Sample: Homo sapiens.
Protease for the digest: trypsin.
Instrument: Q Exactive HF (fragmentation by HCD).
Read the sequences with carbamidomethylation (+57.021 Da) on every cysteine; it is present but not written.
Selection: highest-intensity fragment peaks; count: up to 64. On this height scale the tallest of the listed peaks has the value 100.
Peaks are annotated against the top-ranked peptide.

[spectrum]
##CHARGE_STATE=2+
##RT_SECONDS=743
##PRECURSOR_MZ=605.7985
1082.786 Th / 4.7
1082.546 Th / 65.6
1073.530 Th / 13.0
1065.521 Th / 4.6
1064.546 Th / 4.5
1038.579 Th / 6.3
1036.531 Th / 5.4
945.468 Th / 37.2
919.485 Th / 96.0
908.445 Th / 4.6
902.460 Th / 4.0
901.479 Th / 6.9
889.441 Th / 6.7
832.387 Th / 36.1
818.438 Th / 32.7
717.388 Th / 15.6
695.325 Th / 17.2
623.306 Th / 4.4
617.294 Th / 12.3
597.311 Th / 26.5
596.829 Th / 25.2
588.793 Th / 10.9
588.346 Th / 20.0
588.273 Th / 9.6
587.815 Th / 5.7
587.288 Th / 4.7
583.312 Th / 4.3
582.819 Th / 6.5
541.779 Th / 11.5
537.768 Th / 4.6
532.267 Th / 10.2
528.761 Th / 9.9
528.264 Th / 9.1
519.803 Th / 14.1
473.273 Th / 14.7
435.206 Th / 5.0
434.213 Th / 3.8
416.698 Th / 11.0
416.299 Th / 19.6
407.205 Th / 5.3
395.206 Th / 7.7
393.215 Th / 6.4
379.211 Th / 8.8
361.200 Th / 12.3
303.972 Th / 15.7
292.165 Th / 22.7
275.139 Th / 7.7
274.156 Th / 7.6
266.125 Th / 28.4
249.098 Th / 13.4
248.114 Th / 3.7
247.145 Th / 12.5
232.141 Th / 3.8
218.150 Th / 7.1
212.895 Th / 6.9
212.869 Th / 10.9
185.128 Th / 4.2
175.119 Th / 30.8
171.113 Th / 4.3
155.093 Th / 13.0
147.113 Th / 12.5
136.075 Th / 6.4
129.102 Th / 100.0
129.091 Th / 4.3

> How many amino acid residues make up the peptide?
Its length is 9 residues.

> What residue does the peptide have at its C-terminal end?
Arginine, i.e. R.

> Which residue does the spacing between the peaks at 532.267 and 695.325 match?
The observed gap, 163.058, agrees with the residue mass of tyrosine (Y), 163.063.

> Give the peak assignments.
175.119 (y1+ +R); 232.141 (y2+ +G); 395.206 (y3+ +Y); 532.267 (y4+ +H); 695.325 (y5+ +Y); 832.387 (y6+ +H); 416.698 (y6++); 945.468 (y7+ +I); 1073.530 (y8+ +Q); 266.125 (b2+ +HQ); 379.211 (b3+ +I); 528.761 (y8-NH3++); 248.114 (b2-H2O+); 249.098 (b2-NH3+); 361.200 (b3-H2O+); 136.075 (Imm-Y)

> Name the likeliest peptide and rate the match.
{"HQIHYHYGR": 0.99}

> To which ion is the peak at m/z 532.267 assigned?
The ion y4+ gives the peak at m/z 532.267; it corresponds to the last 4 residues (HYGR), charge 1+.

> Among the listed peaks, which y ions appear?
y1, y2, y3, y4, y5, y6, y7 and y8.

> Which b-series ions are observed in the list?
b2 and b3.